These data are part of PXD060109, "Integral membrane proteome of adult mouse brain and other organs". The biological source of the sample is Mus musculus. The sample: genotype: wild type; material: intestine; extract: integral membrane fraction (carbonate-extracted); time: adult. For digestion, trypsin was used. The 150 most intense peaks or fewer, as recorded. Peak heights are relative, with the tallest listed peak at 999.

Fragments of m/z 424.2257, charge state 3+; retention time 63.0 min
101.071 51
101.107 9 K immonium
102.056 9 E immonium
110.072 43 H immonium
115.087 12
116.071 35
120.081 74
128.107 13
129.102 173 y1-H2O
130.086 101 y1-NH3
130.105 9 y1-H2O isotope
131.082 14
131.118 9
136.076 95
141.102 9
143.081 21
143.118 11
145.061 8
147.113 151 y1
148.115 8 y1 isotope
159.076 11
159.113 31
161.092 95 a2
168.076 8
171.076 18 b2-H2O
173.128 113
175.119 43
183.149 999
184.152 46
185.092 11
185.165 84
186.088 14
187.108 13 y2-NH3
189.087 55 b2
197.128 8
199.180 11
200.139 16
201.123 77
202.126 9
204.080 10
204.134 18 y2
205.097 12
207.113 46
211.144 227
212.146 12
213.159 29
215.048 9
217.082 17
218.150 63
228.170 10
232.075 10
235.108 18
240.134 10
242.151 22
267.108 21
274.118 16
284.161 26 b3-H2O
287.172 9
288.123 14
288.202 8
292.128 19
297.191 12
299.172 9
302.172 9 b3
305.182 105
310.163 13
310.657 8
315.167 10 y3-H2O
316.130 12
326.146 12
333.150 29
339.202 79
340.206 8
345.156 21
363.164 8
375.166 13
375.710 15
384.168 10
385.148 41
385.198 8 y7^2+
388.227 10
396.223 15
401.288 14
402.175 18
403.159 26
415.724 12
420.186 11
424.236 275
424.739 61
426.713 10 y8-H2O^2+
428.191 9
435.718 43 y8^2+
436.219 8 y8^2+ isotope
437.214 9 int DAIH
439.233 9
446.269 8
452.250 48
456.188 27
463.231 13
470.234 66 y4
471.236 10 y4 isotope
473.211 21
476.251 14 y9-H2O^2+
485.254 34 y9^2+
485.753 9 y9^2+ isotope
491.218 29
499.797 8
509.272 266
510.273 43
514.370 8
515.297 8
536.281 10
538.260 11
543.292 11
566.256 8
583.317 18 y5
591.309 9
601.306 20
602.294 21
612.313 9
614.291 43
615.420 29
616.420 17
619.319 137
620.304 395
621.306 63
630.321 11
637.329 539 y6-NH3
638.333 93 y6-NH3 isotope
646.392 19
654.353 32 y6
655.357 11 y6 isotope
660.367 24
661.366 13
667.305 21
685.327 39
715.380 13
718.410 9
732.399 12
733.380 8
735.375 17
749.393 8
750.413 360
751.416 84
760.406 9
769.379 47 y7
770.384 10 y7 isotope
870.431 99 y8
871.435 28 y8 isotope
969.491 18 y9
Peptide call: TSLVTDAIHEGK (0.99)
Explained intensity: 26% | Bond coverage: 9 of 11 | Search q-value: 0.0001 | Taxon: Mus musculus | Precursor neutral mass: 1269.655 Da